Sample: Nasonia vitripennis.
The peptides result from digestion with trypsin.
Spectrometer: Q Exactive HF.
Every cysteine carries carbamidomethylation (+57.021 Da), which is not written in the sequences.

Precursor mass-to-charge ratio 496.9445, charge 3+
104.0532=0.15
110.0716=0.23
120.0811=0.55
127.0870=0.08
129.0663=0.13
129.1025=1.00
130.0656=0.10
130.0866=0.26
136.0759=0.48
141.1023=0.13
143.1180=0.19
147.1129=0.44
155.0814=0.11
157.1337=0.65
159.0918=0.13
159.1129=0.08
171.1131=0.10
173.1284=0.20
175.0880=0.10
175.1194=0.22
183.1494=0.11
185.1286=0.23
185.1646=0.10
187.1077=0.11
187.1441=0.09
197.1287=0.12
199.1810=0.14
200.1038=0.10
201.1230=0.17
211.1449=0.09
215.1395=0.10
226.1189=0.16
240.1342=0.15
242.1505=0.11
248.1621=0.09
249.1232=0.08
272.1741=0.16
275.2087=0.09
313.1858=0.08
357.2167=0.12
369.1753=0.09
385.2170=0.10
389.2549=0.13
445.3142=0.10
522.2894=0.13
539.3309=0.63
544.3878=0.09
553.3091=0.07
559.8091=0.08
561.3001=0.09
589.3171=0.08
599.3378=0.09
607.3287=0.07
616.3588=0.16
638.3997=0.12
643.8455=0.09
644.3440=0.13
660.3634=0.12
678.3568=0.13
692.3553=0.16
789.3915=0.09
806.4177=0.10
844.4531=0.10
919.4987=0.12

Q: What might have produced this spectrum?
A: ALQASVLQAW(diox)GGKK (90%)

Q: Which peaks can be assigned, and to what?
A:
mz,ion
129.1025,y1-H2O
130.0866,y1-NH3
147.1129,y1
157.1337,a2
159.0918,imm W
185.1286,b2
275.2087,y2
313.1858,b3
389.2549,y4
553.3091,y10 2+
607.3287,y5
643.8455,y12-H2O 2+
644.3440,y12-NH3 2+
678.3568,y6
789.3915,y7-NH3
806.4177,y7
919.4987,y8

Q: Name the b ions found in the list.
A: b2 and b3.

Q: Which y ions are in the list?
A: y1, y2, y4, y5, y6, y7, y8 and y10.

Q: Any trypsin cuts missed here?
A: The enzyme failed to cut after K13, giving a count of 1.

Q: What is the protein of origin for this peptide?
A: Fructose-bisphosphate aldolase (100118253, A0A7M7Q3V4), residues 307 to 320.